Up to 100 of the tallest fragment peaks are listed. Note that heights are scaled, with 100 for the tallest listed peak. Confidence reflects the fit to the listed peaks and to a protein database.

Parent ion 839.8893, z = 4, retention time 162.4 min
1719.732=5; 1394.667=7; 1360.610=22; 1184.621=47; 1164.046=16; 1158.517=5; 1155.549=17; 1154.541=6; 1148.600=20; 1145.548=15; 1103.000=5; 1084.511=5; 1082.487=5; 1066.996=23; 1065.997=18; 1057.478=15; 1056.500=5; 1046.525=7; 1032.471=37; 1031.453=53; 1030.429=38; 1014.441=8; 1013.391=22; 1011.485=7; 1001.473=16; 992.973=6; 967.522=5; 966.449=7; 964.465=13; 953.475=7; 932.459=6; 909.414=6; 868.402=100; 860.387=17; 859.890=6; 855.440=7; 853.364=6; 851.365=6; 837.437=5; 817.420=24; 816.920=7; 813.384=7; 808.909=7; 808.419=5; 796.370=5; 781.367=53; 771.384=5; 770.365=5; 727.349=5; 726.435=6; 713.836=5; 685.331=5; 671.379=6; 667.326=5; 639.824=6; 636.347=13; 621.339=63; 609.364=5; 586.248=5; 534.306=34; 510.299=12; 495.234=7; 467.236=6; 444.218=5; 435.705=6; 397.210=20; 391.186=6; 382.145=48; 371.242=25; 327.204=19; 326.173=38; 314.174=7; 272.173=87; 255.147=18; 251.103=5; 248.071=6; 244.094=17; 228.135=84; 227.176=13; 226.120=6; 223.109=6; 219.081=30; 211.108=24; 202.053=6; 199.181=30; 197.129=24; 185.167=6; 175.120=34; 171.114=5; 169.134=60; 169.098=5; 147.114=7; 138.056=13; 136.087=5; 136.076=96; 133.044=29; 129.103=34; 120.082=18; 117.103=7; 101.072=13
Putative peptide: VQVQDNEGC[+57.0215]PVEALVKDN[+0.9840]GNGTYSC[+57.0215]SYVPR
Probability correct: 0.85
Alternative assignments: VQVQDNEGC[+57.0215]PVEALVKDNGN[+0.9840]GTYSC[+57.0215]SYVPR (0.15)
Chemical formula: C140H218N40O52S2
Calculated mass: 3355.5085 Da
Backbone bonds with an ion: 16 of 29
Protein match: Filamin-A (FLNA, P21333)
Measured neutral mass: 3355.528 Da
Annotation under the best match: 101.072: immonium Q, 133.044: immonium C(cam), 136.076: immonium Y, 169.134: int. PV-CO, 175.120: y1, 197.129: int. PV, 211.108: b2-NH3, 223.109: int. YS-CO, 228.135: b2, 244.094: int. QD, 248.071: int. SC[+57.0215], 251.103: int. YS, 255.147: y2-NH3, 272.173: y2, 314.174: int. EAL, 326.173: int. PVE, 327.204: b3, 371.242: y3, 391.186: y6(2+), 397.210: int. PVEA, 510.299: int. PVEAL, 534.306: y4, 609.364: int. PVEALV, 621.339: y5, 781.367: y6, 813.384: b7, 868.402: y7, 909.414: y16(2+), 932.459: b17-H2O(2+), 1001.473: y18(2+), 1014.441: y8-NH3, 1030.429: b9, 1057.478: y19-NH3(2+), 1065.997: y19(2+), 1084.511: b20(2+), 1154.541: b22-H2O(2+), 1155.549: y21-NH3(2+), 1360.610: y12

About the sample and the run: Source species: Homo sapiens. Conditions of this sample: material: cell line; strain: OVCA433. The digest was prepared with trypsin. For these spectra the fragmentation method was HCD.